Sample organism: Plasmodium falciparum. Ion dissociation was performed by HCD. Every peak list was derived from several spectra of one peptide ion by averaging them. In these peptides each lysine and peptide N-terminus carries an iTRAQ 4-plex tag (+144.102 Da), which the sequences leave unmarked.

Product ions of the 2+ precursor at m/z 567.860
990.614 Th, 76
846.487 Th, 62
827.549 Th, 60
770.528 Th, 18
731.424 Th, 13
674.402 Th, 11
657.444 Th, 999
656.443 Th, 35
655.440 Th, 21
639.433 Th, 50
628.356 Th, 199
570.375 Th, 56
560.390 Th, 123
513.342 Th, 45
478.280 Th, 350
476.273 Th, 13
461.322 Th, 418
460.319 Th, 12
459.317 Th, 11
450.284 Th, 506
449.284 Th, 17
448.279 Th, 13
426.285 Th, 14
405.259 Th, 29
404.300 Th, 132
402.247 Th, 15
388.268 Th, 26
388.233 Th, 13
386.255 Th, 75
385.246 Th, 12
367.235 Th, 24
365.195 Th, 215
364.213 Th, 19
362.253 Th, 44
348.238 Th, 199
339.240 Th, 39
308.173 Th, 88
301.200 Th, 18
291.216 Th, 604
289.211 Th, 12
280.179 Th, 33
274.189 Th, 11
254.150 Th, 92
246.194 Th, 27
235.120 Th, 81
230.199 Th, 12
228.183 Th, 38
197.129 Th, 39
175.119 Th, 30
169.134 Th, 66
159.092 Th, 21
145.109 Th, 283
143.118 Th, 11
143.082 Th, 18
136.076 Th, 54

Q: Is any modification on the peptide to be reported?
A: No, none to report.

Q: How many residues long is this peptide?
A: A total of 8 residues.

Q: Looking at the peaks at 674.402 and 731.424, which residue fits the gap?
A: Peak-to-peak difference 57.022; matches glycine (G), residue mass 57.021.

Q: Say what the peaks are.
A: 291.216 (y_1), 404.300 (y_2), 461.322 (y_3), 560.390 (y_4), 657.444 (y_5), 770.528 (y_6), 827.549 (y_7), 308.173 (b_1), 365.195 (b_2), 478.280 (b_3), 674.402 (b_5), 731.424 (b_6), 274.189 (y_1-NH3), 280.179 (a_1), 450.284 (a_3), 169.134 (PV-CO internal), 197.129 (PV internal), 254.150 (PVG internal), 367.235 (GIPV internal), 136.076 (immonium Y), 145.109 (tag ion)

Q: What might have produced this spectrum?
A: YGIPVGLK
Reliability: secure

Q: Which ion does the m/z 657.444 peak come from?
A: m/z 657.444 = y_5; the last 5 residues (PVGLK), charge 1+.

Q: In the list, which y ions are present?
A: y1, y2, y3, y4, y5, y6 and y7.